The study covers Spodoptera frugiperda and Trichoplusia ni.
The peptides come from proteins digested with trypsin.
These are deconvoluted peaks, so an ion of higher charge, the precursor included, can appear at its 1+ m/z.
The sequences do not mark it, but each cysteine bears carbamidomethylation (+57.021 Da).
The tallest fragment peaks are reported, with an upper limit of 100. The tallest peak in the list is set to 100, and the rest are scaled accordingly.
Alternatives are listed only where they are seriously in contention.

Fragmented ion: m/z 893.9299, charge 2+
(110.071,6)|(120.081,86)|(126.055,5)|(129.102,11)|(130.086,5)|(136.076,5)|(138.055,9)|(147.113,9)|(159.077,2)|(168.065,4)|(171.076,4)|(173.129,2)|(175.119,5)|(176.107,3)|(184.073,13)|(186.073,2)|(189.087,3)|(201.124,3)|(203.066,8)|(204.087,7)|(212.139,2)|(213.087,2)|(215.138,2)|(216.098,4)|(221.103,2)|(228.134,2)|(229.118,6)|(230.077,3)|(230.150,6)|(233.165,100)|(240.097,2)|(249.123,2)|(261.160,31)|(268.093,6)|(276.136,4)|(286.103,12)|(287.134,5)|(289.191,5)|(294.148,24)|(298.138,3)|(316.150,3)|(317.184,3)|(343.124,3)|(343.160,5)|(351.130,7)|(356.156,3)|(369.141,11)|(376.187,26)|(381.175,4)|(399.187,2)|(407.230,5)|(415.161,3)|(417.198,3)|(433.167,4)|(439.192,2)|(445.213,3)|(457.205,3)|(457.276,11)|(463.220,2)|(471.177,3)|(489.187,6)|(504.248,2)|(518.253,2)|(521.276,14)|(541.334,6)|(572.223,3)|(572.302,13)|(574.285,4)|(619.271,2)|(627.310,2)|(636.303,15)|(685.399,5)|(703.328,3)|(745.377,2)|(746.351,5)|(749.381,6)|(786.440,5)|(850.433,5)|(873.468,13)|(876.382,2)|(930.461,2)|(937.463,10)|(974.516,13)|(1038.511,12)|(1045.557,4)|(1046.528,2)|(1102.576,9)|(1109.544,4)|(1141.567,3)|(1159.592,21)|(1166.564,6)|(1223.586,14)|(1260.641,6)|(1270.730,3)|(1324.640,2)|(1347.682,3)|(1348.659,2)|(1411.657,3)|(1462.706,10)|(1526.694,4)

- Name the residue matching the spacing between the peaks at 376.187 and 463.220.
  Gap of 87.033 observed, consistent with residue mass 87.032 for serine (S).

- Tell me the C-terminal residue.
  K = lysine.

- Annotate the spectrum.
  147.113 [y1+ +K], 294.148 [y2+ +M[+15.9949]], 407.230 [y3+ +I], 521.276 [y4+ +N], 636.303 [y5+ +D], 749.381 [y6+ +I], 850.433 [y7+ +T], 937.463 [y8+ +S], 1038.511 [y9+ +T], 1109.544 [y10+ +A], 1166.564 [y11+ +G], 1223.586 [y12+ +G], 1324.640 [y13+ +T], 1411.657 [y14+ +S], 1526.694 [y15+ +D], 261.160 [b2+ +FI], 376.187 [b3+ +D], 463.220 [b4+ +S], 129.102 [y1-H2O+], 130.086 [y1-NH3+], 230.150 [y2-CH4SO+], 276.136 [y2-H2O+], 457.276 [y4-CH4SO+], 504.248 [y4-NH3+], 572.302 [y5-CH4SO+], 619.271 [y5-NH3+], 873.468 [y8-CH4SO+], 974.516 [y9-CH4SO+], 1045.557 [y10-CH4SO+], 1102.576 [y11-CH4SO+], 1159.592 [y12-CH4SO+], 1260.641 [y13-CH4SO+], 1462.706 [y15-CH4SO+], 445.213 [b4-H2O+], 233.165 [a2+], 159.077 [internal TG], 171.076 [internal ST-H2O], 189.087 [internal ST], 201.124 [internal ID-CO], 203.066 [internal DS], 215.138 [internal TI], 216.098 [internal TGG], 228.134 [internal NI], 229.118 [internal ID], 230.077 [internal DN], 287.134 [internal TGGA], 298.138 [internal IDS-H2O], 316.150 [internal IDS], 343.160 [internal IDN], 417.198 [internal IDST], 120.081 [immonium F]

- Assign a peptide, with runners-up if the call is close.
  FIDSTGGATSTIDNIM[+15.9949]K
Match confidence: secure, 99%

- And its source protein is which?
  SFRICE_017517 (SFRICE_017517, A0A2H1X1Y9, Spodoptera frugiperda), residues 185 to 201; number of other genes with the same peptide: 1.

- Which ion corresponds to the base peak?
  The signal at m/z 233.165 is annotated a2+: the first 2 residues (FI), charge 1+, minus CO.

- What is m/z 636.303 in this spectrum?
  m/z 636.303 corresponds to y5+, i.e. the last 5 residues (DNIMK), charge 1+.